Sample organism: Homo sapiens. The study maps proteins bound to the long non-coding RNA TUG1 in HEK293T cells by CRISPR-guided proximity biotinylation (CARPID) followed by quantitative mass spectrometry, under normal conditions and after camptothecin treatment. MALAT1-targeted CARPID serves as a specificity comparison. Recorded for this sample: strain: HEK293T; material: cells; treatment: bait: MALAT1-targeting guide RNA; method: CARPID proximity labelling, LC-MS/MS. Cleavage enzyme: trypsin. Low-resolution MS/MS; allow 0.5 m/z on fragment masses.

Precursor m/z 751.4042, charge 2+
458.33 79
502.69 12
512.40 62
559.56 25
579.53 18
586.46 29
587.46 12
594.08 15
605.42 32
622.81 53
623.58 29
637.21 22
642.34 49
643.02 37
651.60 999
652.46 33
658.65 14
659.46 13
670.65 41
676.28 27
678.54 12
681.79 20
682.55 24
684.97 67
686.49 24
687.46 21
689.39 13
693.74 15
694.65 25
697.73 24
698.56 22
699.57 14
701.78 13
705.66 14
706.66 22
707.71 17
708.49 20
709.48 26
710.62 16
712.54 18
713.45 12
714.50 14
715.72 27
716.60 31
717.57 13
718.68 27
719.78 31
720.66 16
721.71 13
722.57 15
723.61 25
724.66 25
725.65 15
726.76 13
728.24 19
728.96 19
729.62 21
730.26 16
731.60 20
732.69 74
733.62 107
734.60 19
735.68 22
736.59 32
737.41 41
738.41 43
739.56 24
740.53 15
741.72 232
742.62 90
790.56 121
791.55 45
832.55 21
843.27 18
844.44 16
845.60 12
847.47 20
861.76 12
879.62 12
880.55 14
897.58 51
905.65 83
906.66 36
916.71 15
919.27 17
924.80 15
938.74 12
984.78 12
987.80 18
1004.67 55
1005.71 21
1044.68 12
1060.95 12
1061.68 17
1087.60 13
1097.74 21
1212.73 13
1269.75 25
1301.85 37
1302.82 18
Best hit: SIPSLVDGFKPGQ(deam)R
How sure: 95%
Runners-up: none
Molecular formula: C67H108N18O21
Calculated mass: 1500.7936 Da
Mass error: +0.1 ppm
Share of listed intensity explained: 44%
Cleavages seen: 7 of 13
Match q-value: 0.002
Measured neutral mass: 1500.794 Da
Stretches of unproven order: S1-I2, P3-L5, P11-R14
Identified fragments: 458.33 is y4, 586.46 is y5, 733.62 is y6, 790.56 is y7, 905.65 is y8, 1004.67 is y9, 1301.85 is y12, 651.60 is y12²⁺, 716.60 is y6-NH3, 587.46 is y5 M+1, 717.57 is y6-NH3 M+1, 734.60 is y6 M+1, 791.55 is y7 M+1, 906.66 is y8 M+1, 1005.71 is y9 M+1, 1302.82 is y12 M+1